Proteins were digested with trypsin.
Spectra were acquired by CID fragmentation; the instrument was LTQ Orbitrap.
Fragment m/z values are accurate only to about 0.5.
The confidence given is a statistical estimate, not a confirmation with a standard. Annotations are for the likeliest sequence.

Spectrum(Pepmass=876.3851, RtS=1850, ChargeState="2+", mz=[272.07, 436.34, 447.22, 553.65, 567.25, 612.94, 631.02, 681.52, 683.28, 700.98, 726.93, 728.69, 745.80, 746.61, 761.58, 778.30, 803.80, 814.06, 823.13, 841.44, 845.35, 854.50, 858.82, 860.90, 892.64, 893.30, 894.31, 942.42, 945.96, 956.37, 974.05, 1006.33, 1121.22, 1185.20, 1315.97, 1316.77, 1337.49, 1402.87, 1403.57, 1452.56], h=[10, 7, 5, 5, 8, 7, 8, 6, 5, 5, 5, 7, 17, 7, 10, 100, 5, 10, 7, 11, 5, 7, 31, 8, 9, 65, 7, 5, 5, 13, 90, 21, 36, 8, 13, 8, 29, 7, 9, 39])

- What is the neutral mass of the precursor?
  1750.756 Da, obtained as 2 × (m/z − 1.00728).

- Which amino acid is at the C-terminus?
  Arginine, written R.

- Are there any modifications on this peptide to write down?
  No, nothing to report.

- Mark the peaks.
  272.07: a2, 436.34: y4, 447.22: y8^2+, 567.25: y5, 631.02: b5, 726.93: y13^2+, 778.30: y7, 841.44: b7-H2O, 893.30: y8, 894.31: y8 13C, 956.37: b8-H2O, 974.05: b8, 1006.33: y9, 1121.22: y10, 1185.20: b10, 1337.49: y12, 1403.57: b12, 1452.56: y13

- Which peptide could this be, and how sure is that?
    WIDSEDLDPNMSSSR [confident]

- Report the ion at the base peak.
  The signal at m/z 778.30 corresponds to y7, namely the last 7 residues (PNMSSSR), charge 1+.

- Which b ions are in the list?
  b5, b8, b10 and b12.

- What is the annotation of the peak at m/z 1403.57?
  m/z 1403.57 is b12: the first 12 residues (WIDSEDLDPNMS), charge 1+.